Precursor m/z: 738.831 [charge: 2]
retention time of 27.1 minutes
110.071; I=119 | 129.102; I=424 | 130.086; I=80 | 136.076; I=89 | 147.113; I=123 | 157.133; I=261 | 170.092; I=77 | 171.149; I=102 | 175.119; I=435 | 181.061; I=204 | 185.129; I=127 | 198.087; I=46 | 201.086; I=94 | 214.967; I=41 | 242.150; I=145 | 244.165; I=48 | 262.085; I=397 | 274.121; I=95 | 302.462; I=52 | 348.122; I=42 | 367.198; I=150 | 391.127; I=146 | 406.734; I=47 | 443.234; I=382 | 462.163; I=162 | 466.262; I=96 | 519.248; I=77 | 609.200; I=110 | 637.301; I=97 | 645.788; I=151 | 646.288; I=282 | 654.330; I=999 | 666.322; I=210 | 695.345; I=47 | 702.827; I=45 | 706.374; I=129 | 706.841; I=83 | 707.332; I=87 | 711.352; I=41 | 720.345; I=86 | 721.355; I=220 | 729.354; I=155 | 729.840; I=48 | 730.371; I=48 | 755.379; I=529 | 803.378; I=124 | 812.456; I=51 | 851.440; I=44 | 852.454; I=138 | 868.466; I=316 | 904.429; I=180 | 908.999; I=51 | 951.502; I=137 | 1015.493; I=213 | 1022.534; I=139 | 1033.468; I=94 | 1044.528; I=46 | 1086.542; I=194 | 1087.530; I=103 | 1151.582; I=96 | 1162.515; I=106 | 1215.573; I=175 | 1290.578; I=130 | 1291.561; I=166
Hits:
1. NM[+15.9949]EAM[+15.9949]LTPNPGNR (high)
Explained intensity: 48%
Precursor neutral mass: 1475.647 Da
Assigned peaks: 175.12 = y1 | 198.09 = b2-CH4SO | 201.09 = EA internal | 262.09 = b2 | 348.12 = M[+15.9949]EA internal | 391.13 = b3 | 443.23 = y4 | 462.16 = b4 | 609.20 = b5 | 637.30 = y6-NH3 | 654.33 = y6 | 755.38 = y7 | 851.44 = y8-NH3 | 868.47 = y8 | 951.50 = y9-CH4SO | 1015.49 = y9 | 1022.53 = y10-CH4SO | 1086.54 = y10 | 1151.58 = y11-CH4SO | 1215.57 = y11
Looks chimeric with: ALGAEETHFQSER (2+), giving 185.13 = b2 | 242.15 = b3 | 519.25 = y4 | 666.32 = y5 | 803.38 = y6 | 904.43 = y7 | 1033.47 = y8 | 1162.52 = y9

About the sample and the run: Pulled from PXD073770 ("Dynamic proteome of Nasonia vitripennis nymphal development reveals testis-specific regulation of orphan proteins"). organism=Nasonia vitripennis. Proteins were digested with trypsin. The spectra were recorded on Q Exactive HF.